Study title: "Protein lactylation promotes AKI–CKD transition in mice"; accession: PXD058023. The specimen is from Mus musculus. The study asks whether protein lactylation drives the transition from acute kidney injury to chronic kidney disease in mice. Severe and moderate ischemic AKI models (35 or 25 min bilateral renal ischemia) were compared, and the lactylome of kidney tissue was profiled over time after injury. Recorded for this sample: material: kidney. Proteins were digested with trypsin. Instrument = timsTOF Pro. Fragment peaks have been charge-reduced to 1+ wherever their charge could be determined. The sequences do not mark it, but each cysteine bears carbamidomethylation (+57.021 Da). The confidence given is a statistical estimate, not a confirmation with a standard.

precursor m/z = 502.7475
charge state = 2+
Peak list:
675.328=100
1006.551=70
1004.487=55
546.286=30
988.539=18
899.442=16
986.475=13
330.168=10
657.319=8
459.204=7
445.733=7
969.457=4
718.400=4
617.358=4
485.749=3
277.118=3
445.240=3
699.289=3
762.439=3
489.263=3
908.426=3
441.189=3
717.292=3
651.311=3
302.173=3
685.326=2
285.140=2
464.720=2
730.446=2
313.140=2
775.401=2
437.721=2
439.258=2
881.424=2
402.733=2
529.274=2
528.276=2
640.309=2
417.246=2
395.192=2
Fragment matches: y3 417.246; y4 546.286; y5 675.328; y6^2 445.240; b2 330.168; b3 459.204; b5 717.292; y4-H2O 528.276; y5-H2O 657.319; b2-NH3 313.140; b5-H2O 699.289; a2 302.173; parent 1004.487
Ranking: {"DK(+86.04)EEEIR": 0.85}
PTMs: hydroxyisobutyrylation on K2
Formula: C41H69N11O18
Monoisotopic mass: 1003.4822 Da
Share of listed intensity explained: 56%
Residues the ladder does not order: I6-R7